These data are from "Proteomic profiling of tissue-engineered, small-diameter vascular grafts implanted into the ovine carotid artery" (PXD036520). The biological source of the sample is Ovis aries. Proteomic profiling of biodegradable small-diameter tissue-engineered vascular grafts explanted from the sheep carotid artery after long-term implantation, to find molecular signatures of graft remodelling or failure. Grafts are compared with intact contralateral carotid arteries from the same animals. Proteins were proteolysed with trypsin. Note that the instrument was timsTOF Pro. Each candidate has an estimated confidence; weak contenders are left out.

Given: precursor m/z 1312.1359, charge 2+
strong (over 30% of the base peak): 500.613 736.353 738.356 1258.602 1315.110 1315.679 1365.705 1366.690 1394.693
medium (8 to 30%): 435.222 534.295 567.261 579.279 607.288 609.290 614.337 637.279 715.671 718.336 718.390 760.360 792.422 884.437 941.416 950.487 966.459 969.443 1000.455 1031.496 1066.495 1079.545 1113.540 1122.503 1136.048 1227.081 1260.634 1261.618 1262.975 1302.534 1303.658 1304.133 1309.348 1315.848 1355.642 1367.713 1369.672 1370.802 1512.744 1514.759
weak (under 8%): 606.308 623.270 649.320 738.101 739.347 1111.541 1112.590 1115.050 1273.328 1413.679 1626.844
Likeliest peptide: GIYTSDVFDLFPGTYQTLEMTPK (0.90)
PTMs: none | Precursor error: +0.3 ppm | Cleavages seen: 8 of 22 | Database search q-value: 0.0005 | Residues the ladder does not order: G1-I2, Y3-T4, S5-D6, F8-L10, G13-T17, L18-K23
Ion assignments: 435.22 b(4), 609.29 a(6), 637.28 b(6), 718.34 b(7)-H2O, 718.39 y(6), 736.35 b(7), 1111.54 b(10), 1227.08 y(21)²⁺, 1258.60 b(11), 1355.64 b(12), 1512.74 y(13)